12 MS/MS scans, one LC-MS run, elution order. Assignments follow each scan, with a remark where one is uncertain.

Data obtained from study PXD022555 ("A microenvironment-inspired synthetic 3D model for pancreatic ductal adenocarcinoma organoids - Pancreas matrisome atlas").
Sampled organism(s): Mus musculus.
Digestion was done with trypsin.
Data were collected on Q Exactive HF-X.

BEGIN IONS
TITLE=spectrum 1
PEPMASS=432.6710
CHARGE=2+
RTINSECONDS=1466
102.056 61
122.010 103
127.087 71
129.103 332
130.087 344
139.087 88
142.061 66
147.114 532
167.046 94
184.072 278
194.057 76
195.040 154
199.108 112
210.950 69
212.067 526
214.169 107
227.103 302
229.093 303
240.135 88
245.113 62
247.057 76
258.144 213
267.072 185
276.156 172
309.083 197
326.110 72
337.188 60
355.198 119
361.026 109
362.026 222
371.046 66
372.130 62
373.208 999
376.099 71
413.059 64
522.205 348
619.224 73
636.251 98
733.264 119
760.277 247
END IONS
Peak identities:
147.114,y1
276.156,y2
373.208,y3
522.205,y4
636.251,y5
229.093,b2
129.103,y1-H2O
130.087,y1-NH3
258.144,y2-H2O
355.198,y3-H2O
619.224,y5-NH3
733.264,y6-NH3
212.067,b2-NH3
326.110,b3-NH3
199.108,int. PE-CO
227.103,int. PE
247.057,int. C(mmts)P
376.099,int. C(mmts)PE
102.056,immonium E
Likeliest peptide: NNNC(mmts)PEK
How sure: 99%
Chemical formula: C32H53N11O13S2
Monoisotopic mass: 863.3266 Da
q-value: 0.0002
Protein: Collagen alpha-2(VI) chain (Col6a2, Q02788)

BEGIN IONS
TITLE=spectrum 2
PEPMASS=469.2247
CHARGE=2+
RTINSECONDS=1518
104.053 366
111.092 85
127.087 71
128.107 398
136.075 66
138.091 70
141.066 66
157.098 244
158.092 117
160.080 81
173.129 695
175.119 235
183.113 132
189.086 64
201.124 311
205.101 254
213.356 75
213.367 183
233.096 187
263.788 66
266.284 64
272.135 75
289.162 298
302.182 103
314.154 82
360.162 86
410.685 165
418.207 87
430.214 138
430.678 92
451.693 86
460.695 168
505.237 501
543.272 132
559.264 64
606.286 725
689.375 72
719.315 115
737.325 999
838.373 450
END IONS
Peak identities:
175.119,y1
289.162,y3
418.207,y4
505.237,y5
606.286,y6
737.325,y7
838.373,y8
201.124,b2
158.092,y1-NH3
272.135,y3-NH3
719.315,y7-H2O
360.162,y7-H2O 2+
410.685,y8-H2O 2+
183.113,b2-H2O
314.154,b3-H2O
173.129,a2
189.086,int. TS
205.101,int. TM-CO
233.096,int. TM
104.053,immonium M
Likeliest peptide: VTMTSEGGR
How sure: 99%
Chemical formula: C36H64N12O15S
Monoisotopic mass: 936.4335 Da
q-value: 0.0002
Protein: Basement membrane-specific heparan sulfate proteoglycan core protein (Hspg2, Q05793)

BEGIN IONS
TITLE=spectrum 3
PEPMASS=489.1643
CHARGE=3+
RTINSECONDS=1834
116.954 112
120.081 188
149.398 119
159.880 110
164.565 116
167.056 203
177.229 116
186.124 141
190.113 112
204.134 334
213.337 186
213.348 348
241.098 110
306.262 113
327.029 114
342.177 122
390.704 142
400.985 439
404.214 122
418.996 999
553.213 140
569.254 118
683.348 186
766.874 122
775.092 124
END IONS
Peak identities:
204.134,y2
404.214,y4
553.213,y5
186.124,y2-H2O
Likeliest peptide: M(ox)C(mmts)KDEDEC(mmts)AEGK
How sure: 90%
Chemical formula: C53H88N14O24S5
Monoisotopic mass: 1464.4699 Da
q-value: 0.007
Protein: Fibrillin-1 (Fbn1, Q61554)

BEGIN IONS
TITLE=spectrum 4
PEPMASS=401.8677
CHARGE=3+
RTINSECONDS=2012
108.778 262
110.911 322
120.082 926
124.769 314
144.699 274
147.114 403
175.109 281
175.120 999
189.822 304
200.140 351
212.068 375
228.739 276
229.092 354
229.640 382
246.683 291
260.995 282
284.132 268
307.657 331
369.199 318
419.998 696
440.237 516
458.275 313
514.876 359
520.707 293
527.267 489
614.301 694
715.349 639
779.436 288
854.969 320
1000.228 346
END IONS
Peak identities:
175.120,y1
369.199,y3
440.237,y4
527.267,y5
614.301,y6
307.657,y6 2+
715.349,y7
229.092,b2
212.068,b2-NH3
120.082,immonium F
Likeliest peptide: NNLFTSSAGHR
How sure: 99%
Chemical formula: C50H78N18O17
Monoisotopic mass: 1202.5792 Da
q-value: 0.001
Protein: Collagen alpha-3(VI) chain (Col6a3, E9PWQ3)

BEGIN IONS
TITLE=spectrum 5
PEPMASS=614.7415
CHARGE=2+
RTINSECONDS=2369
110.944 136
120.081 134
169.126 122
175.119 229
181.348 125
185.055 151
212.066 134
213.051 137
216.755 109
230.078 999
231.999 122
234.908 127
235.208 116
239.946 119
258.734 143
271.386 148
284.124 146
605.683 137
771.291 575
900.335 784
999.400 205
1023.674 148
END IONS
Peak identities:
175.119,y1
771.291,y6
900.335,y7
999.400,y8
230.078,b2
212.066,b2-H2O
213.051,b2-NH3
120.081,immonium F
Likeliest peptide: DNVEGFNC(mmts)ER
How sure: 90%
Chemical formula: C48H73N15O19S2
Monoisotopic mass: 1227.4649 Da
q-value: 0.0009
Protein: Laminin subunit gamma-1 (Lamc1, P02468)

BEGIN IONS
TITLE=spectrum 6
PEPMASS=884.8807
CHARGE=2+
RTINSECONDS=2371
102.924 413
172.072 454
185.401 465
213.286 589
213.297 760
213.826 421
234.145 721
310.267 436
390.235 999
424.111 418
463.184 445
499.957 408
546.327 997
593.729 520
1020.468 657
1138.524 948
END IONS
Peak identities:
234.145,y2
390.235,y4
546.327,y6
1138.524,y11
Likeliest peptide: GDNGDTAC(mmts)SNEIGVGVSK
How sure: 60%

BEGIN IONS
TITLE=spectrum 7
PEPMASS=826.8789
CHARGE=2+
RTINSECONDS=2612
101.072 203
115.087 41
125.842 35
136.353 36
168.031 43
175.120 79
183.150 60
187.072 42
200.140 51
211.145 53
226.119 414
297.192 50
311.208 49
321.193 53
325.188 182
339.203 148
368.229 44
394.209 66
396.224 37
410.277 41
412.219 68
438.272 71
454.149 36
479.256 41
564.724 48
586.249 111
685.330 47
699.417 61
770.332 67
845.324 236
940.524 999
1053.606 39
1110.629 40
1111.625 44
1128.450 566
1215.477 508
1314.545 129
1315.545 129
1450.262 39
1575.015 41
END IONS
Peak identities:
175.120,y1
586.249,y4
845.324,y7
1128.450,y10
564.724,y10 2+
1215.477,y11
1314.545,y12
770.332,y14 2+
211.145,b2
339.203,b3
438.272,b4
321.193,b3-H2O
183.150,a2
311.208,a3
410.277,a4
187.072,int. AD
226.119,int. PQ
325.188,int. PQV
412.219,int. PQVS
101.072,immonium Q
1315.545,y12 isotope
Likeliest peptide: LPQVSPADSGDYVC(mmts)R
How sure: 99%
Chemical formula: C69H109N19O24S2
Monoisotopic mass: 1651.7334 Da
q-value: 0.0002
Protein: Basement membrane-specific heparan sulfate proteoglycan core protein (Hspg2, E9PZ16)

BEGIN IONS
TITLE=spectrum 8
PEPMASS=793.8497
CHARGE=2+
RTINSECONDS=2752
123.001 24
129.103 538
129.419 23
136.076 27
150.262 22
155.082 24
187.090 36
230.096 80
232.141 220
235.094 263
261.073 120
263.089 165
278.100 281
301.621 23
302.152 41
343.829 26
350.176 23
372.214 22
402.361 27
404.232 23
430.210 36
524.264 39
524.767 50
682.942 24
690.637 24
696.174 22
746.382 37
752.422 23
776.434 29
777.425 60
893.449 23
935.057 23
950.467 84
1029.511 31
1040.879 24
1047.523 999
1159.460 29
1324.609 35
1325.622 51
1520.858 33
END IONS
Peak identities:
232.141,y2
746.382,y7
893.449,y8
950.467,y9
1047.523,y10
524.264,y10 2+
1324.609,y12
263.089,b2
1029.511,y10-H2O
235.094,a2
155.082,int. PG
278.100,int. C(mmts)K
302.152,int. PGF
430.210,int. PGFQ
524.767,y10 2+ isotope
1325.622,y12 isotope
Likeliest peptide: C(mmts)IC(mmts)KPGFQLASDGR
How sure: 90%
Chemical formula: C65H107N19O19S4
Monoisotopic mass: 1585.6873 Da
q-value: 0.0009
Protein: Fibrillin-1 (Fbn1, Q61554)

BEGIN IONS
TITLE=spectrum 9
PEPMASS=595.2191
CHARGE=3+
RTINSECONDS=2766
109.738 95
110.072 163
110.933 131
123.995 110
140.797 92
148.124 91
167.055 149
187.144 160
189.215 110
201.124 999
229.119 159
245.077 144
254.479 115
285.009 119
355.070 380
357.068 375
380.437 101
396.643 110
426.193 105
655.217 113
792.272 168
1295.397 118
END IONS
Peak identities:
655.217,y5
792.272,y6
396.643,y6 2+
229.119,b2
201.124,a2
245.077,int. DE
110.072,immonium H
Likeliest peptide: DLDEC(mmts)AEGLHDC(mmts)ESR
How sure: 60%

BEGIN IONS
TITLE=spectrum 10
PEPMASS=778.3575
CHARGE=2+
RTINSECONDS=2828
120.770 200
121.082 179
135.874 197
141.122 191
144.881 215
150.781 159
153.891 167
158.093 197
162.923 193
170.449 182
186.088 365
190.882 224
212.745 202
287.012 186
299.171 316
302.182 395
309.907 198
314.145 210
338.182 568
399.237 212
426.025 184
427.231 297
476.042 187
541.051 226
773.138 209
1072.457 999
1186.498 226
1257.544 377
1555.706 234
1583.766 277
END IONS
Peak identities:
338.182,y2
1072.457,y8
1186.498,y9
1257.544,y10
186.088,b2
299.171,b3
158.093,a2
1555.706,precursor
Likeliest peptide: NALANPLYC(mmts)PDYR
How sure: 90%
Chemical formula: C68H102N18O20S2
Monoisotopic mass: 1554.6959 Da
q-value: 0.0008
Protein: Cytochrome b-c1 complex subunit 2, mitochondrial (Uqcrc2, Q9DB77)

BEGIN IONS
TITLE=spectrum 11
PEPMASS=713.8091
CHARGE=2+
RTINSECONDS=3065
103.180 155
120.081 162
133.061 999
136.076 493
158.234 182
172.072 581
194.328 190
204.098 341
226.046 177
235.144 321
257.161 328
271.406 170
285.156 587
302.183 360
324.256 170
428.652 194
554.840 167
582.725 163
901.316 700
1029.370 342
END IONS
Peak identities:
901.316,y8
1029.370,y9
172.072,b2
285.156,b3
257.161,a3
Likeliest peptide: GNLLQC(mmts)VC(mmts)TGNGR
How sure: 90%
Chemical formula: C54H95N19O18S4
Monoisotopic mass: 1425.5985 Da
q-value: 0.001
Protein: Fibronectin (Fn1, P11276)

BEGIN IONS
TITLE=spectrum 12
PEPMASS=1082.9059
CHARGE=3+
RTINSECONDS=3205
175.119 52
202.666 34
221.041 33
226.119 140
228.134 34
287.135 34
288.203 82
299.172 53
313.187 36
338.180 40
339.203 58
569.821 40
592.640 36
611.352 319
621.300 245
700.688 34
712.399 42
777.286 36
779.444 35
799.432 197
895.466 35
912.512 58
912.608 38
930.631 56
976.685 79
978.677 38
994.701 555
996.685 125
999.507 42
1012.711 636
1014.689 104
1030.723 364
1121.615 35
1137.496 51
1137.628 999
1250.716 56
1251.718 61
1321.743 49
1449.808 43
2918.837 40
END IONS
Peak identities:
175.119,y1
288.203,y2
611.352,y5
712.399,y6
799.432,y7
912.512,y8
1137.628,y10
1250.716,y11
1321.743,y12
1449.808,y13
221.041,b2
287.135,int. ATN
299.172,int. VQA
313.187,int. QAL
339.203,int. LPQ
1251.718,y11 isotope
Likeliest peptide: C(mmts)AATNAAGTTQSHVLLLVQALPQISTPPEIR
How sure: 90%
Chemical formula: C140H236N40O44S2
Monoisotopic mass: 3245.6901 Da
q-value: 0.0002
Protein: Basement membrane-specific heparan sulfate proteoglycan core protein (Hspg2, Q05793)